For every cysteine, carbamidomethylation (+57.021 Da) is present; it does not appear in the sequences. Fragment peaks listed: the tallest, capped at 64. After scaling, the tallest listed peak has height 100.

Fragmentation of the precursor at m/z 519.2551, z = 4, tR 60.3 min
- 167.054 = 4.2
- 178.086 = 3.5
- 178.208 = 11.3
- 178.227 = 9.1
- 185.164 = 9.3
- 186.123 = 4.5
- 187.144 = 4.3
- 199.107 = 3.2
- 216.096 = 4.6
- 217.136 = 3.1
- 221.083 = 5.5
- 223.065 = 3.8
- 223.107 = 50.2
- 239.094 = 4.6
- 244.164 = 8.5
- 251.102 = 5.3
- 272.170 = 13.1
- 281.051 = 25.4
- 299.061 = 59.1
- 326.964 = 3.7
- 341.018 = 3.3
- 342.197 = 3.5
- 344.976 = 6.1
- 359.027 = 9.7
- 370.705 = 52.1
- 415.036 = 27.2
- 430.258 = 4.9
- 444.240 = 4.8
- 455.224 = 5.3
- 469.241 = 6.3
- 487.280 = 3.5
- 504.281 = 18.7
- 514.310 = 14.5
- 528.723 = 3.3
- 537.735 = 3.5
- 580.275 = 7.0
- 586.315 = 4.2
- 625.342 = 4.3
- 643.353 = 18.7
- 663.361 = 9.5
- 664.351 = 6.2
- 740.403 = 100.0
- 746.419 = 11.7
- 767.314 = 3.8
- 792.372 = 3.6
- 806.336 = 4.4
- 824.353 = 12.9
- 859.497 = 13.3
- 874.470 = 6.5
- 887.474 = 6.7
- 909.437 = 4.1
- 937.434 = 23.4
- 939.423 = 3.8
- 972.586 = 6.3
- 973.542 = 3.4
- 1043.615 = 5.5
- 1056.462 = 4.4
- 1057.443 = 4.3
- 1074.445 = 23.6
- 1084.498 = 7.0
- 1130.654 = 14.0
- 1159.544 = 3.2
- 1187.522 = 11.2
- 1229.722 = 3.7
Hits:
1. SYGQDHLDTGLFPEK[+114.0429]PR (90%)
Formula: C91H136N26O30
Matched intensity: 43%
Bond coverage: 7 of 16
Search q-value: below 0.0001
Protein: Sodium-dependent multivitamin transporter (SLC5A6, Q9Y289)
Location: 585-601
Species: Homo sapiens
Neutral mass: 2072.991 Da
Peak labels:
- 167.054 = 4.2 ?
- 178.086 = 3.5 ?
- 178.208 = 11.3 ?
- 178.227 = 9.1 ?
- 185.164 = 9.3 ?
- 186.123 = 4.5 ?
- 187.144 = 4.3 ?
- 199.107 = 3.2 ?
- 216.096 = 4.6 ?
- 217.136 = 3.1 ?
- 221.083 = 5.5 ?
- 223.065 = 3.8 ?
- 223.107 = 50.2 a2
- 239.094 = 4.6 ?
- 244.164 = 8.5 ?
- 251.102 = 5.3 b2
- 272.170 = 13.1 y2
- 281.051 = 25.4 ?
- 299.061 = 59.1 ?
- 326.964 = 3.7 ?
- 341.018 = 3.3 ?
- 342.197 = 3.5 ?
- 344.976 = 6.1 ?
- 359.027 = 9.7 ?
- 370.705 = 52.1 y5 2+
- 415.036 = 27.2 ?
- 430.258 = 4.9 ?
- 444.240 = 4.8 y6 2+
- 455.224 = 5.3 ?
- 469.241 = 6.3 int. PEK[+114.0429]
- 487.280 = 3.5 ?
- 504.281 = 18.7 ?
- 514.310 = 14.5 y3
- 528.723 = 3.3 b10-H2O 2+
- 537.735 = 3.5 b10 2+
- 580.275 = 7.0 ?
- 586.315 = 4.2 ?
- 625.342 = 4.3 y4-H2O
- 643.353 = 18.7 y4
- 663.361 = 9.5 ?
- 664.351 = 6.2 ?
- 740.403 = 100.0 y5
- 746.419 = 11.7 ?
- 767.314 = 3.8 ?
- 792.372 = 3.6 ?
- 806.336 = 4.4 ?
- 824.353 = 12.9 ?
- 859.497 = 13.3 ?
- 874.470 = 6.5 ?
- 887.474 = 6.7 y6
- 909.437 = 4.1 ?
- 937.434 = 23.4 ?
- 939.423 = 3.8 ?
- 972.586 = 6.3 ?
- 973.542 = 3.4 ?
- 1043.615 = 5.5 ?
- 1056.462 = 4.4 ?
- 1057.443 = 4.3 ?
- 1074.445 = 23.6 b10
- 1084.498 = 7.0 ?
- 1130.654 = 14.0 ?
- 1159.544 = 3.2 ?
- 1187.522 = 11.2 b11
- 1229.722 = 3.7 ?

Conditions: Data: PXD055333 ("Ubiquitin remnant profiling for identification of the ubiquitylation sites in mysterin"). The sample was taken from Homo sapiens. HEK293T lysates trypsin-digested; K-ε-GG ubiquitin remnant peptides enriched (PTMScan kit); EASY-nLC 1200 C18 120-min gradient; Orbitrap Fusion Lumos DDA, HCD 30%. Conditions of this sample: strain: HEK293T; material: cells; genotype: mysterin wild type overexpression; extract: K-ε-GG ubiquitin remnant peptide enrichment. The protease used was trypsin. Note that the data were acquired on Orbitrap Fusion Lumos with HCD fragmentation.